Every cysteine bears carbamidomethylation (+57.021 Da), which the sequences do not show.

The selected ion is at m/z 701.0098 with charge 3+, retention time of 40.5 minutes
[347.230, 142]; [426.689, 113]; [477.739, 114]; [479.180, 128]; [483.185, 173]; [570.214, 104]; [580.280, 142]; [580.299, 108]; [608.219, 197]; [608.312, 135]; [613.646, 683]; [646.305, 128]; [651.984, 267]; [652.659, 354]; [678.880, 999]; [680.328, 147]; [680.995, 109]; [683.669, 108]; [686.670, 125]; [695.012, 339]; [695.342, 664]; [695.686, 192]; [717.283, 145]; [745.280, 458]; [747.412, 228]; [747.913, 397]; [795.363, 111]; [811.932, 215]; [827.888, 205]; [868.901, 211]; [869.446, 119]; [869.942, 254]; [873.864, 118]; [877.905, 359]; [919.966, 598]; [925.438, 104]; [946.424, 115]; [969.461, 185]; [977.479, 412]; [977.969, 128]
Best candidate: FDTDEHPRPQSTIETLSK
Assignment confidence: 0.90
Modified residues: none
Formula: C90H141N25O33
Error: -2.3 ppm
Intensity explained: 70%
Bonds covered: 8 of 17
Neutral mass: 2100.008 Da
Order taken from the database: P7-T15, L16-S17
Interpreted peaks:
678.880,y12²⁺
613.646,y16³⁺
695.342,p-NH3³⁺
919.966,y16²⁺
745.280,b6
977.479,y17²⁺
747.913,y13²⁺ isotope
877.905,b15²⁺
695.012,p-H2O³⁺
747.412,y13²⁺
811.932,y14²⁺
868.901,b15-H2O²⁺
608.219,b5
969.461,b17-NH3²⁺
483.185,int TDEH
717.283,a6
347.230,y3
479.180,b4
977.969,b17²⁺
869.446,y15²⁺
925.438,b16-H2O²⁺

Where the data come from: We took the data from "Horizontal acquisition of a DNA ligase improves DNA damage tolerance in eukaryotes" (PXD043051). The biological material was derived from Adineta vaga. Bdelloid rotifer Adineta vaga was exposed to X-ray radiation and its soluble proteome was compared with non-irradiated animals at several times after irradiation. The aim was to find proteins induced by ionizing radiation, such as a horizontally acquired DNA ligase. The sample was digested using trypsin. Instrument: timsTOF Pro.